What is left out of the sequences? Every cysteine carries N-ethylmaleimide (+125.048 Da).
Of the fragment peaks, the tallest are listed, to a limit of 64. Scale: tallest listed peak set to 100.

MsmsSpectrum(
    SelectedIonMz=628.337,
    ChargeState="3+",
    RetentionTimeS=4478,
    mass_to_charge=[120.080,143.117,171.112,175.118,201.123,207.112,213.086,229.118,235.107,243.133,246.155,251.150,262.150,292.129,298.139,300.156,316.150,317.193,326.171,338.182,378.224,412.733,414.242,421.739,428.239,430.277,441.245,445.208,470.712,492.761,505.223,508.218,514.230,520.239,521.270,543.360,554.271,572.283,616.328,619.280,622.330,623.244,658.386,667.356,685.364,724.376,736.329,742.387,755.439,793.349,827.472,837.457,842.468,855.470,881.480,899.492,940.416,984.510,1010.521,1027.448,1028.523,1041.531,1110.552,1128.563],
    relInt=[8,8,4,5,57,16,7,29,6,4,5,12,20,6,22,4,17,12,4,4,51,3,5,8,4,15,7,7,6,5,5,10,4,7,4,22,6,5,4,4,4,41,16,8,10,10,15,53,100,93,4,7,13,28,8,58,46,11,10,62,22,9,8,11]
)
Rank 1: LHSFSIGLEGSPDLLAAR
Assignment confidence: confident
Mods: none
Chemical formula: C84H135N23O26
Theoretical neutral mass: 1881.9949 Da
Matched intensity: 61%
Bonds covered: 15 of 17
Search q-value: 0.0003
Order not fixed by the main ion series: L1-H2, F4-S5
Identified fragments: 175.118 y1+; 246.155 y2+; 317.193 y3+; 430.277 y4+; 543.360 y5+; 658.386 y6+; 755.439 y7+; 378.224 y7++; 842.468 y8+; 421.739 y8++; 899.492 y9+; 251.150 b2+; 338.182 b3+; 572.283 b5+; 685.364 b6+; 742.387 b7+; 855.470 b8+; 428.239 b8++; 984.510 b9+; 492.761 b9++; 1041.531 b10+; 521.270 b10++; 1128.563 b11+; 412.733 y8-H2O++; 881.480 y9-H2O+; 441.245 y9-H2O++; 1010.521 y10-H2O+; 554.271 b5-H2O+; 667.356 b6-H2O+; 724.376 b7-H2O+; 837.457 b8-H2O+; 1110.552 b11-H2O+; 827.472 a8+; 622.330 precursor-H2O+++; 143.117 int IG-CO; 171.112 int IG; 201.123 int SI; 207.112 int SF-CO; 213.086 int PD; 235.107 int SF; 243.133 int LE; 300.156 int GLE; 326.171 int PDL; 120.080 immonium F
Likely co-fragmented peptide: DLSFGIDMDSR (2+, m/z 628.28): 229.118 b2+; 262.150 y2+; 316.150 b3+; 508.218 y4+; 520.239 b5+; 623.244 y5+; 736.329 y6+; 793.349 y7+; 940.416 y8+; 1027.448 y9+

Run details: The study covers Yarrowia lipolytica and Rhodotorula toruloides. Sample details: strain: IFO0880; material: cells; method: label-free data-dependent acquisition, Orbitrap Fusion Lumos. The peptides result from digestion with trypsin. Fragmented by HCD.